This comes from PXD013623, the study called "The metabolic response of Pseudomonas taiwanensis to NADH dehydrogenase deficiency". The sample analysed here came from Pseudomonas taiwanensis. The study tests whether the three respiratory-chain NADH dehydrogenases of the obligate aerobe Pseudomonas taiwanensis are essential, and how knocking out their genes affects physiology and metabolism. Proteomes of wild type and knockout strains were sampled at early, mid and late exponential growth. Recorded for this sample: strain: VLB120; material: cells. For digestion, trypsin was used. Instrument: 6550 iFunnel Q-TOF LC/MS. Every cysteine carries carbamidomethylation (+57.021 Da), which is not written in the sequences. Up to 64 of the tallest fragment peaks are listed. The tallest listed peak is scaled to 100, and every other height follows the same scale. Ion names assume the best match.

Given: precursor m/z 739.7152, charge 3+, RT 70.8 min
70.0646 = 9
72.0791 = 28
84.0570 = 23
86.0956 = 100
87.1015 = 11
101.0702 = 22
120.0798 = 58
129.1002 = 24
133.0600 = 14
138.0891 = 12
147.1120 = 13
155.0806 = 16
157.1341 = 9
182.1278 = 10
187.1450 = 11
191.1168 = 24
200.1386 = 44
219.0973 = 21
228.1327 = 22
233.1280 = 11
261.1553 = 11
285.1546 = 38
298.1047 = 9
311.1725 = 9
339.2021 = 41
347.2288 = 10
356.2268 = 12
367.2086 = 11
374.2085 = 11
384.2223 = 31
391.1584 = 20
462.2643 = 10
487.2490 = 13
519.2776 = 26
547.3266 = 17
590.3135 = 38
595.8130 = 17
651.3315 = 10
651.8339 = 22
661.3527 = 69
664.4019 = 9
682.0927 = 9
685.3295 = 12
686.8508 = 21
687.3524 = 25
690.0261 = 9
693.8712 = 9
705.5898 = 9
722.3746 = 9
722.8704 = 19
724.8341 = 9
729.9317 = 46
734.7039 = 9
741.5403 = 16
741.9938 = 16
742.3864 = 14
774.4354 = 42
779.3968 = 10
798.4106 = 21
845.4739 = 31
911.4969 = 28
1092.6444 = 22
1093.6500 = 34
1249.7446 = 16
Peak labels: 86.0956 -> imm L/I; 101.0702 -> imm Q; 120.0798 -> imm F; 147.1120 -> y1; 191.1168 -> a2; 347.2288 -> y3; 384.2223 -> QAAL internal; 391.1584 -> FDQ internal; 519.2776 -> y5; 590.3135 -> y6; 651.3315 -> b11++; 661.3527 -> y7; 685.3295 -> b6; 686.8508 -> b12++; 687.3524 -> b12++ isotope; 722.3746 -> b13++; 774.4354 -> y8; 798.4106 -> b7; 845.4739 -> y9; 911.4969 -> b8
Candidate: FAELSHILFDQAALAAGDSLK [0.99]
Mods: none
Backbone bonds with an ion: 11 of 20
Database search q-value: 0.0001
Protein's organism: Pseudomonas taiwanensis
Order not fixed by the main ion series: F1-H6, F9-Q11, G17-D18, S19-L20